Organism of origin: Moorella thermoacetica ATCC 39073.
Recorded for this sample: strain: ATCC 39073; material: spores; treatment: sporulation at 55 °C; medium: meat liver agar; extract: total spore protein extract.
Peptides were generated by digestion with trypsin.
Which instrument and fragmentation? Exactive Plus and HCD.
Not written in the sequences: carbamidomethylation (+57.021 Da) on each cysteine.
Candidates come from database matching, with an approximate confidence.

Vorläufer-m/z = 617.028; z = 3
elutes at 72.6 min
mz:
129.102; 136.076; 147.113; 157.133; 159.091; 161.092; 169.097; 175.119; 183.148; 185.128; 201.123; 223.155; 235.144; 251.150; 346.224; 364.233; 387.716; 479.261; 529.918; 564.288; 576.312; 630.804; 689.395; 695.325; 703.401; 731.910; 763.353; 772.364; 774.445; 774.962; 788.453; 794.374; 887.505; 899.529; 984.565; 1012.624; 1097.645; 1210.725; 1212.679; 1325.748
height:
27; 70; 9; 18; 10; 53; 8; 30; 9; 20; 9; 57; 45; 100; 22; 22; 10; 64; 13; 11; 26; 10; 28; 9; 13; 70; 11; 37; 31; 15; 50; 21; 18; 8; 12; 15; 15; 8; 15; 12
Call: HLIDPLPLLHQQGLLAA
Reliability: 0.99
Alternatives: n/a
Mods: none | Monoisotopic mass: 1848.0622 Da | Explained intensity: 55% | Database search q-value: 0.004
Peak assignments:
y2 161.092
b2 251.150
b3 364.233
b4 479.261
b5 576.312
b6 689.395
b8 899.529
b9 1012.624
b12(2+) 703.401
b13(2+) 731.910
b14(2+) 788.453
b3-H2O 346.224
a2 223.155
int LA-CO 157.133
int LA 185.128